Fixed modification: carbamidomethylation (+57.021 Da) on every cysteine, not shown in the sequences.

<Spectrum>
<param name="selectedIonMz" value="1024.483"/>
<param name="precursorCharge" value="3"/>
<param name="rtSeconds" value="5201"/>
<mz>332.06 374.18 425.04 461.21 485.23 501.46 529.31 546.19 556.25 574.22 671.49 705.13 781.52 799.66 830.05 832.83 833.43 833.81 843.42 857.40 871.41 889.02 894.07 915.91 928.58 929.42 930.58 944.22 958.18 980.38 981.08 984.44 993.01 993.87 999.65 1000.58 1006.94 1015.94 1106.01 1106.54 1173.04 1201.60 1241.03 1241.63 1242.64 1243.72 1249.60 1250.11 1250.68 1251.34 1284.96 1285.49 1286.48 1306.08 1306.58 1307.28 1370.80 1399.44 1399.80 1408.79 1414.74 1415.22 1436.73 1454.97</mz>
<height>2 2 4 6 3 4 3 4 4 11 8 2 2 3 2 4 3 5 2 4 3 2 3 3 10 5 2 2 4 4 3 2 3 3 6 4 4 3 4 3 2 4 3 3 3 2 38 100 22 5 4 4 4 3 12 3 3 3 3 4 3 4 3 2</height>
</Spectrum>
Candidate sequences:
1) AEMELPGNDEQASKAEENEAEQGIILGAK, 99%
PTMs: none; Molecular formula: C127H207N35O51S; Explained intensity: 30%; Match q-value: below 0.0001; From protein: TRAF3-interacting protein 1 (AB1Y20_009380, A0AB34K6D4); Residues: 292-320; Protein's organism: Prymnesium parvum; Measured neutral mass: 3070.427 Da
Peaks accounted for: 1249.60 [y24^2], 1306.58 [y25^2], 574.22 [b5], 928.58 [y9], 999.65 [y10], 461.21 [b4], 929.42 [y9 iso1], 556.25 [b5-18], 1285.49 [b12], 1000.58 [y10 iso1], 501.46 [y5], 799.66 [y8], 894.07 [y17^2], 1370.80 [y26^2], 332.06 [b3], 781.52 [y8-18]

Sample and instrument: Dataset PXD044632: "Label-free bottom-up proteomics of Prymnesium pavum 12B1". The biological source of the sample is Prymnesium parvum. Digestion of the proteins employed trypsin. Acquired on Orbitrap Fusion with CID. The fragment scans are low resolution (about ±0.5 m/z).